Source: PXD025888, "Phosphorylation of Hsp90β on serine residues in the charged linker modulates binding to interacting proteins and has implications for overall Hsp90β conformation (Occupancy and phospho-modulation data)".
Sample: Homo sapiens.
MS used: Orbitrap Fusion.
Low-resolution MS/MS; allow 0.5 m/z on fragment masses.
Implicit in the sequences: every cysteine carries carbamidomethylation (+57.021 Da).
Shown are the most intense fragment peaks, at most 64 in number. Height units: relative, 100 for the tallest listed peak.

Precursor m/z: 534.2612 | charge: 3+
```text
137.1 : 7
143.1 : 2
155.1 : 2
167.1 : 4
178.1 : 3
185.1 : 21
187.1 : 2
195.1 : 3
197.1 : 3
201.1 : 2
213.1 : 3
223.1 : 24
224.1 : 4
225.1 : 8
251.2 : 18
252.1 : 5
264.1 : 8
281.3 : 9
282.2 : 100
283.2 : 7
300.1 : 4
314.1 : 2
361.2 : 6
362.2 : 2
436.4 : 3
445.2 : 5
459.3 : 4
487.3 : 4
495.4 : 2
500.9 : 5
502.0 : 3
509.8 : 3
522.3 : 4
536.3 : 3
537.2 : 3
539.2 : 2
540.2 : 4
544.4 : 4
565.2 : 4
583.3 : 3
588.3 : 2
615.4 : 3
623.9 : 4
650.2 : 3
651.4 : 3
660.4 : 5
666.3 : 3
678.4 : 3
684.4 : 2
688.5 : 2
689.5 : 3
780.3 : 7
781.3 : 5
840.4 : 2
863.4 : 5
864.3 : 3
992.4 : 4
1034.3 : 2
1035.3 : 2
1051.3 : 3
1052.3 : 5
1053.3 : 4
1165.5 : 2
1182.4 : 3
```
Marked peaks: 185.1 y1 +R[+10.0083], 300.1 y2 +D, 565.2 y4 +K[+8.0142]E, 678.4 y5 +L, 863.4 y7 +GQ, 992.4 y8 +E, 225.1 b2 +HS, 651.4 b12++, 167.1 y1-H2O, 282.2 y2-H2O, 660.4 y5-H2O, 197.1 a2, 864.3 y7 M+1
Top hit: HSPDTAEGQLK[+8.0142]EDR[+10.0083]
Chance of being right: 99%
Molecular formula: C52[13C]12H103N15[15N]6O26
Mass error: +0.6 ppm
Source protein: Rapamycin-insensitive companion of mTOR (RICTOR, Q6R327)
Observed mass: 1599.762 Da
Order not fixed by the main ion series: H1-S2, P3-A6, G8-Q9, K11-E12